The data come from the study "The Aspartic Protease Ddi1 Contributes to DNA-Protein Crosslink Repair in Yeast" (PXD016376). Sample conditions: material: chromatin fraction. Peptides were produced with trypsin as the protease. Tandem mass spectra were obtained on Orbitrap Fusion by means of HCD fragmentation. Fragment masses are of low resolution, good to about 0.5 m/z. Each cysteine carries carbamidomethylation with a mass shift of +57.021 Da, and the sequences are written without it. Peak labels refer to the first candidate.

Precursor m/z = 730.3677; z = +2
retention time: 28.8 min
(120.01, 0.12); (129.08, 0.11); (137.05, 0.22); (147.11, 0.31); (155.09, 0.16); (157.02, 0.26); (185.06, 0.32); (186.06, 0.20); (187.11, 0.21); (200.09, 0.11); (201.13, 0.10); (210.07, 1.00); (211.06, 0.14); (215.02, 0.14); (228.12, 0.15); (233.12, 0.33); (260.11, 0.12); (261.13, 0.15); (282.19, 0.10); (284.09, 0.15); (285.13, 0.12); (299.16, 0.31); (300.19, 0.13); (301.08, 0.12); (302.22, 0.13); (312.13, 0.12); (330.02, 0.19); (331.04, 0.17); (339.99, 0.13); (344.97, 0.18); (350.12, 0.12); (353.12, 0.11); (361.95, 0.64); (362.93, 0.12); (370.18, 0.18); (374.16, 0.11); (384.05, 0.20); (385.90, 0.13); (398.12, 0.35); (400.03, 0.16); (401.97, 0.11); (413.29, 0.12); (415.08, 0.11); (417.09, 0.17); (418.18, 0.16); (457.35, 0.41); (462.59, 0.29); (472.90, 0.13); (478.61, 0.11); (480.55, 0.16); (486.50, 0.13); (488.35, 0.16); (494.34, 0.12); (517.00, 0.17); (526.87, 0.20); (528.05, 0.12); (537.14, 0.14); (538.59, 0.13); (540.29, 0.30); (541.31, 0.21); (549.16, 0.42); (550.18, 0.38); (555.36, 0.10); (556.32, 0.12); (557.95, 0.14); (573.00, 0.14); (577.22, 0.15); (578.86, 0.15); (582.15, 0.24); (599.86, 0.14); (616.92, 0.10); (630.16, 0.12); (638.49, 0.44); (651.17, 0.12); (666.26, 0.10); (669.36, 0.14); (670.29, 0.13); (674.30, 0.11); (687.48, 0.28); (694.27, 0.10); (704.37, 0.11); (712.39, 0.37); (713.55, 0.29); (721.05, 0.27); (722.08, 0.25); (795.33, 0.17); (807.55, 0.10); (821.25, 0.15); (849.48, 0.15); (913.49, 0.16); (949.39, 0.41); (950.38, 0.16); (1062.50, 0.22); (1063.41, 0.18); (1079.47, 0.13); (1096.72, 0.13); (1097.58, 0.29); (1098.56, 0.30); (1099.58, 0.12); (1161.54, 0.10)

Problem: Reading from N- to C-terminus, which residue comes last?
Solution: Lysine (K)

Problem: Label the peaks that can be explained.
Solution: y1 +K 147.11 | y5 577.22 | y7 +ED 821.25 | y8 +K 949.39 | y9 +L 1062.50 | y10 +V 1161.54 | y11++ +N 638.49 | b2 +AL 185.06 | b3 +N 299.16 | b4 +V 398.12 | y1-H2O 129.08 | y6-H2O 674.30 | b3-NH3 282.19 | b5-NH3 494.34 | y8 iso1 950.38 | y9 iso1 1063.41

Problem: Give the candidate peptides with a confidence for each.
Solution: ALNVLKEDDEADK
How sure: confident
Competing matches: nothing close

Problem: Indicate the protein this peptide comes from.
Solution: [NU+] prion formation protein 1 (NEW1, Q08972), residues 454 to 466.

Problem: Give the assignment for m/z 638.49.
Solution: The ion y11++ accounts for m/z 638.49: the last 11 residues (NVLKEDDEADK), charge 2+.

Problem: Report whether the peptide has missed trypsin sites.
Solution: 1 left uncut: after K6.

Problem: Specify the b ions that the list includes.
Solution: b2, b3 and b4.